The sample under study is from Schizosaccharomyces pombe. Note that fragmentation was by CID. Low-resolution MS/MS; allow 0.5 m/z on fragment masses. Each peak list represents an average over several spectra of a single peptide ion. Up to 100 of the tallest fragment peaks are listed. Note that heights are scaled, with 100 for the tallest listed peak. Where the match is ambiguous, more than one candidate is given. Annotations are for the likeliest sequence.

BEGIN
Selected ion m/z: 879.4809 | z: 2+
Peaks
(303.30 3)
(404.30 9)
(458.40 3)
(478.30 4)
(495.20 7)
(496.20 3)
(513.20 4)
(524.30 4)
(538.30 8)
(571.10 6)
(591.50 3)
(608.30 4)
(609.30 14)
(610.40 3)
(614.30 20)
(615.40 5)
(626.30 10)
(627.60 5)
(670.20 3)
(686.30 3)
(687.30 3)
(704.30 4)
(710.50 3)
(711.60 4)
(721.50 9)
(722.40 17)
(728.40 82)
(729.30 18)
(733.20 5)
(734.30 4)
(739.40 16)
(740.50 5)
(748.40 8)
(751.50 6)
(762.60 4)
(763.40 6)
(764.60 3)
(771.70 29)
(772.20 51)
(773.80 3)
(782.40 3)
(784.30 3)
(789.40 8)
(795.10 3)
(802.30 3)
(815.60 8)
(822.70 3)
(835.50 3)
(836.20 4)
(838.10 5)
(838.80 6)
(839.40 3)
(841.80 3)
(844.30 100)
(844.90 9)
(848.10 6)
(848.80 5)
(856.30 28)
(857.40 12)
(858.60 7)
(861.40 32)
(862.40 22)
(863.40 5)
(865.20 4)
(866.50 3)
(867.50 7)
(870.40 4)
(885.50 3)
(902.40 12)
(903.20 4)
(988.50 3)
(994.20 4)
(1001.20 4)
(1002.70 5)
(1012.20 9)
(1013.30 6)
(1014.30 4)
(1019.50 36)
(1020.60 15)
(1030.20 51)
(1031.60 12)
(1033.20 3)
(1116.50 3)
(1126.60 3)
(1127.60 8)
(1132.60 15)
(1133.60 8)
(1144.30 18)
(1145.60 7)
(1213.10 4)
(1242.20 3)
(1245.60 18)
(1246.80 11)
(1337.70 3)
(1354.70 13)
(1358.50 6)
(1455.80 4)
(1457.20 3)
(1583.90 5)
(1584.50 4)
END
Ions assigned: {"404.30": "y3", "495.20": "b5-H2O", "513.20": "b5", "608.30": "b6-H2O", "609.30": "b6-NH3", "610.40": "b6-NH3 iso1", "614.30": "y5", "615.40": "y5 iso1", "626.30": "b6", "721.50": "b7-H2O", "722.40": "b7-NH3", "728.40": "y6", "729.30": "y6 iso1", "739.40": "b7", "740.50": "b7 iso1", "772.20": "y13++", "839.40": "y7-NH3", "856.30": "y7", "857.40": "y7 iso1", "870.40": "p-H2O++", "885.50": "b8-NH3", "902.40": "b8", "1019.50": "y8", "1020.60": "y8 iso1", "1126.60": "b10-H2O", "1127.60": "b10-NH3", "1132.60": "y9", "1133.60": "y9 iso1", "1245.60": "y10", "1337.70": "b12-NH3", "1354.70": "b12", "1455.80": "b13", "1583.90": "b14"}
Top candidate: TNPSILLYQNPLTQR
Assignment confidence: very strong, 99%
Formula: C78H128N22O24; Intensity explained: 46%; Bonds covered: 10 of 14; Organism: Schizosaccharomyces pombe